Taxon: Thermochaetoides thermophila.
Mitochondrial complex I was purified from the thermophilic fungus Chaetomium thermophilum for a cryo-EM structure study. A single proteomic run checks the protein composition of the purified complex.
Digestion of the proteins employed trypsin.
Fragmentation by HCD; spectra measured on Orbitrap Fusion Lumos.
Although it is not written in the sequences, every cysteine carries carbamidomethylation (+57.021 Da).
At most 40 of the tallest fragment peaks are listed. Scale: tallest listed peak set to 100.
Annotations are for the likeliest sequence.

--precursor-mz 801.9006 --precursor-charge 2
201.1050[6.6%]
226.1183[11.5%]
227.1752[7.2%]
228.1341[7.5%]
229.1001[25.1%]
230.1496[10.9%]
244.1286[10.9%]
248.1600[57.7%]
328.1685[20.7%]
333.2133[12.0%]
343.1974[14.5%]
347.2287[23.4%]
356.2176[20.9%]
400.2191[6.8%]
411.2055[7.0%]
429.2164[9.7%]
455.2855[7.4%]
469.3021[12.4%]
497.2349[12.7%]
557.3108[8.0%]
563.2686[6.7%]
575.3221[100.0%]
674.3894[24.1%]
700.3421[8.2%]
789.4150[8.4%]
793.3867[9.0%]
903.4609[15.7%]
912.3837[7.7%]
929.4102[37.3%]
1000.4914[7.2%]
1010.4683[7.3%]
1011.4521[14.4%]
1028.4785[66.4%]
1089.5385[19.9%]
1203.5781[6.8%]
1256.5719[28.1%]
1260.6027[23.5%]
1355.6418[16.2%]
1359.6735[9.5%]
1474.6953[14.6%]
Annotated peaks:
mz,ion
248.1600,y2 +TK
347.2287,y3 +V
575.3221,y5 +PM
674.3894,y6 +V
789.4150,y7 +D
903.4609,y8 +N
1089.5385,y9 +W
1203.5781,y10 +N
1260.6027,y11 +G
1359.6735,y12 +V
1474.6953,y13 +D
244.1286,b2 +KD
343.1974,b3 +V
400.2191,b4 +G
700.3421,b6 +NW
929.4102,b8 +ND
1028.4785,b9 +V
563.2686,b10 2+ +P
1256.5719,b11 +M
1355.6418,b12 +V
230.1496,y2-H2O
557.3108,y5-H2O
226.1183,b2-H2O
497.2349,b5-NH3
912.3837,b8-NH3
1010.4683,b9-H2O
1011.4521,b9-NH3
793.3867,p-NH3 2+
201.1050,PM-CO internal
229.1001,PM internal
328.1685,VPM internal
429.2164,PMVT internal
Candidate: KDVGNWNDVPMVTK 0.99
Modified residues: none | Calculated monoisotopic mass: 1601.7872 Da | Precursor mass error: -0.3 ppm | Backbone bonds with an ion: 12 of 13 | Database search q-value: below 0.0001